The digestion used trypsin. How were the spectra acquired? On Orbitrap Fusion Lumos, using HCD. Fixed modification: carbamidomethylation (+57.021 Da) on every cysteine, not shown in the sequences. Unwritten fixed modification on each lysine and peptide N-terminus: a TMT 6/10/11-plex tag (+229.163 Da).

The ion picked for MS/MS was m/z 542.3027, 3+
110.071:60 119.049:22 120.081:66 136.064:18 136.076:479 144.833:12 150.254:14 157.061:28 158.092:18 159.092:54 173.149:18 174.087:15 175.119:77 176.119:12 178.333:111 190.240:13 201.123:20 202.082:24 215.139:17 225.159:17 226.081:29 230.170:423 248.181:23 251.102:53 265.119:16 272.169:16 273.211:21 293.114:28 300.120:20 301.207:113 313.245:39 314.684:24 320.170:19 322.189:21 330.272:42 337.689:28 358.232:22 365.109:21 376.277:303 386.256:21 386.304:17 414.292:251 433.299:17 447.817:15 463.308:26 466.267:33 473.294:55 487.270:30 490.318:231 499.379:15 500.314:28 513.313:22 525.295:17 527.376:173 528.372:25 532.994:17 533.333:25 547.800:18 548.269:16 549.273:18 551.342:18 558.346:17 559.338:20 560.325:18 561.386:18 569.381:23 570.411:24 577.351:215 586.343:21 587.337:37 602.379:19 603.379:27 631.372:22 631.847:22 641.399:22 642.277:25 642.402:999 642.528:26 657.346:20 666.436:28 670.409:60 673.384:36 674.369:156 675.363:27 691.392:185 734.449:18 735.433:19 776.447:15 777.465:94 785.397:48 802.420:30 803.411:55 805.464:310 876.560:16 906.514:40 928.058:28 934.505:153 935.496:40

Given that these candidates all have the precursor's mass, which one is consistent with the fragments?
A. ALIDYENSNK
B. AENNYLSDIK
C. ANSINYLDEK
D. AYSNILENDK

Option A: ALIDYENSNK. Ion matches (b and y): 10 for A, 2 for B, 2 for C and 2 for D.

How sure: high, 99%
Ion assignments: 376.28 y1, 490.32 y2, 577.35 y3, 691.39 y4, 301.21 b1, 414.29 b2, 527.38 b3, 642.40 b4, 805.46 b5, 934.51 b6, 473.29 y2-NH3, 559.34 y3-H2O, 560.33 y3-NH3, 673.38 y4-H2O, 674.37 y4-NH3, 337.69 y4-NH3++, 802.42 y5-H2O, 803.41 y5-NH3, 273.21 a1, 499.38 a3, 777.47 a5, 906.51 a6, 174.09 NS-CO internal, 202.08 NS internal, 265.12 YE-CO internal, 293.11 YE internal, 136.08 Y immonium, 230.17 cleaved tag